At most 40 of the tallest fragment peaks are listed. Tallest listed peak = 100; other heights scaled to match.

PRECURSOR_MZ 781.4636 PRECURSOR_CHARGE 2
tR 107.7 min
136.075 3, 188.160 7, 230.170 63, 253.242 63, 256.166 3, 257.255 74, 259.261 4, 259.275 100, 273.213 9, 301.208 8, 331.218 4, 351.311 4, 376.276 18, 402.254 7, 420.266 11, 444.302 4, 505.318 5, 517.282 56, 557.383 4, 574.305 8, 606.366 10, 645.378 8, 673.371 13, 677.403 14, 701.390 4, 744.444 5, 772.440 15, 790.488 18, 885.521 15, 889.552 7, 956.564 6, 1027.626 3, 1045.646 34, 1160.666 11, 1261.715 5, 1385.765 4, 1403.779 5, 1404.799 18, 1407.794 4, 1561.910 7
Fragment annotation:
ion	m/z
y1	376.28
y2	505.32
y3	606.37
y4	677.40
y5	790.49
y6	889.55
y8	1045.65
y9	1160.67
y10	1261.72
b1	301.21
b2	402.25
b3	517.28
b4	574.31
b5	673.37
b6	772.44
b7	885.52
b8	956.56
y8-H2O	1027.63
a1	273.21
a5	645.38
a6	744.44
prec	1561.91
internal GVV	256.17
cleaved tag	230.17
Candidates:
- [+229.1629]-ATN[+0.9840]GVVLATEK[+229.1629] 99%
Theoretical neutral mass: 1560.9129 Da
Intensity explained: 53%
Backbone bonds with an ion: 10 of 10
Taxon: Mytilus galloprovincialis

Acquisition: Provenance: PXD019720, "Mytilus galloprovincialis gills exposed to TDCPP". Taxonomy: Mytilus galloprovincialis. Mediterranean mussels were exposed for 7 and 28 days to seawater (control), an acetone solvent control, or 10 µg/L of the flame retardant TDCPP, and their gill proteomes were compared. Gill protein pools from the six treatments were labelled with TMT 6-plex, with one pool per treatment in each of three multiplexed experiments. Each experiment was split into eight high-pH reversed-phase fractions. The sample: run type: fraction series; material: gills; mixed conditions: control, solvent control (acetone) and TDCPP 10 µg/L at 7 and 28 days; extract: high pH reversed-phase peptide fraction; fraction: fraction 4. Peptides were produced with trypsin as the protease. Spectra from LTQ Orbitrap Elite.